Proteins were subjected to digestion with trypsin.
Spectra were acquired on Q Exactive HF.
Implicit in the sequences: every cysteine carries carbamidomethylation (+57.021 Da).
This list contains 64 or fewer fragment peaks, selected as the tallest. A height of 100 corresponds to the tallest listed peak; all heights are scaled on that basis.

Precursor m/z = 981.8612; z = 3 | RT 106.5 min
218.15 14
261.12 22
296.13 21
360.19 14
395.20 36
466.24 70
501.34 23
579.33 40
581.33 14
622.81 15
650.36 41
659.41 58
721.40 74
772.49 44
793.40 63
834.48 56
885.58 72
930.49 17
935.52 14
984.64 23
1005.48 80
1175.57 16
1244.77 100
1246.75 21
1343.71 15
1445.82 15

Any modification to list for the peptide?
None to report.

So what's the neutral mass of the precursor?
(m/z − 1.00728) × 3 = 2942.562 Da.

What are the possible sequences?
1) TGHVAIAAITSCTNTSNPYVLLSAGLLAK (confident, 99%)

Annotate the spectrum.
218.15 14 y2
261.12 22 int(PY)
296.13 21 b3
360.19 14 int(PYV)
395.20 36 b4
466.24 70 b5
501.34 23 y5
579.33 40 b6
581.33 14 ?
622.81 15 ?
650.36 41 b7
659.41 58 y7
721.40 74 b8
772.49 44 y8
793.40 63 ?
834.48 56 b9
885.58 72 y9
930.49 17 ?
935.52 14 b10
984.64 23 y10
1005.48 80 ?
1175.57 16 ?
1244.77 100 y12
1246.75 21 ?
1343.71 15 ?
1445.82 15 y14

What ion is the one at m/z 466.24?
m/z 466.24 is assigned as b5, that is, the first 5 residues (TGHVA), charge 1+.

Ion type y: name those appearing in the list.
y2, y5, y7, y8, y9, y10, y12 and y14.

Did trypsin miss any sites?
None present.